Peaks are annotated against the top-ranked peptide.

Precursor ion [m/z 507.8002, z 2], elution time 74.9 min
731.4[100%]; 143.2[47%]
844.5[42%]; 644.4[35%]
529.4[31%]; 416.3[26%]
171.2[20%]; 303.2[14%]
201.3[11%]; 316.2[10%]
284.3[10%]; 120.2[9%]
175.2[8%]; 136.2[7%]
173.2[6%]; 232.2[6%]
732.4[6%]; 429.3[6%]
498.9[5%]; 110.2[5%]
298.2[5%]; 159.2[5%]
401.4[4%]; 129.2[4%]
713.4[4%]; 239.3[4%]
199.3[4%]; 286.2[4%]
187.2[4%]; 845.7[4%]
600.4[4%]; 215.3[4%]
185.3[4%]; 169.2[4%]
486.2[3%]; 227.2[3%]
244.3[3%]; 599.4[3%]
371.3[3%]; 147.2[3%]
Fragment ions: 175.2 = y1; 232.2 = y2; 303.2 = y3; 416.3 = y4; 529.4 = y5; 644.4 = y6; 731.4 = y7; 844.5 = y8; 171.2 = b2; 284.3 = b3; 371.3 = b4; 486.2 = b5; 599.4 = b6; 215.3 = y2-NH3; 286.2 = y3-NH3; 713.4 = y7-H2O; 143.2 = a2; 498.9 = parent-H2O^2; 732.4 = y7 iso1; 845.7 = y8 iso1
Ranking:
1. GIISDIIAGR: 99%
PTMs: none | Molecular formula: C44H79N13O14 | Calculated monoisotopic mass: 1013.5869 Da | Precursor error: -1.1 ppm | Intensity explained: 78% | Bond coverage: 8 of 9 | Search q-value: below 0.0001 | Measured neutral mass: 1013.586 Da | Order not shown by the fragments: G1-I2

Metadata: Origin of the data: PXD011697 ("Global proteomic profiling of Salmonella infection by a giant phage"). Organism: Salmonella phage SPN3US. Sample details: material: cells; medium: M9CA medium with glucose. Cleavage enzyme: trypsin. Which instrument? Orbitrap Fusion Lumos. The fragment scans are low resolution (about ±0.5 m/z).